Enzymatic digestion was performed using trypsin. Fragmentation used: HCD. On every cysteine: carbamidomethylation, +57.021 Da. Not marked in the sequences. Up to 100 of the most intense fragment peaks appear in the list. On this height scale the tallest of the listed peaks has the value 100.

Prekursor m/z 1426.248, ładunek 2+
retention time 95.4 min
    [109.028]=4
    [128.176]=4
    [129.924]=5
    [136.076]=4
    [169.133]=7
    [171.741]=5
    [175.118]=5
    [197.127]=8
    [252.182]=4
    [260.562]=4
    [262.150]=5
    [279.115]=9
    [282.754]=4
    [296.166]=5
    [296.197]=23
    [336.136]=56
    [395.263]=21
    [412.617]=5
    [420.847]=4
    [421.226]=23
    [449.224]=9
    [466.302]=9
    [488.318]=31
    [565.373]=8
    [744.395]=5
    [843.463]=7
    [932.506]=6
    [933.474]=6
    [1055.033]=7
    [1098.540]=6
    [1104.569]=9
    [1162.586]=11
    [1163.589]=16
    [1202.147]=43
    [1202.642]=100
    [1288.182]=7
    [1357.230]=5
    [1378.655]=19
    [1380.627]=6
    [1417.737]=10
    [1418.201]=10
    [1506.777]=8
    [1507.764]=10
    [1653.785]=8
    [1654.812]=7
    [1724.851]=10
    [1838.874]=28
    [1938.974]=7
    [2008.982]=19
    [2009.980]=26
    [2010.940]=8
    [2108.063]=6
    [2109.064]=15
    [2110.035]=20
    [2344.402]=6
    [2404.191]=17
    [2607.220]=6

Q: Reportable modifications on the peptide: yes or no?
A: No modifications to list.

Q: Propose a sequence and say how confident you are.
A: MFGIPVVVAVNAFKTDTESELDLISR (very high)

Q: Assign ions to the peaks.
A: 1202.642 -> y22++ iso1, 336.136 -> b3, 1202.147 -> y22++, 488.318 -> y4, 2009.980 -> y18 iso1, 421.226 -> a4, 296.197 -> int. PVV, 395.263 -> int. PVVV, 1378.655 -> y12, 2008.982 -> y18, 2109.064 -> y19 iso1, 1162.586 -> y10, 1724.851 -> y15, 1417.737 -> parent-NH3++, 279.115 -> b2, 466.302 -> int. PVVVA, 449.224 -> b4, 1506.777 -> y13, 843.463 -> b8, 2108.063 -> y19, 932.506 -> y8, 262.150 -> y2, 175.118 -> y1

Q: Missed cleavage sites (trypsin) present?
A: 1 missed: after K14.

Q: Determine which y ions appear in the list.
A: y1, y2, y4, y8, y10, y12, y13, y15, y18, y19 and y22.

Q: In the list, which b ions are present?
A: b2, b3, b4 and b8.

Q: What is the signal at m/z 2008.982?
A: m/z 2008.982 corresponds to y18, i.e. the last 18 residues (AVNAFKTDTESELDLISR), charge 1+.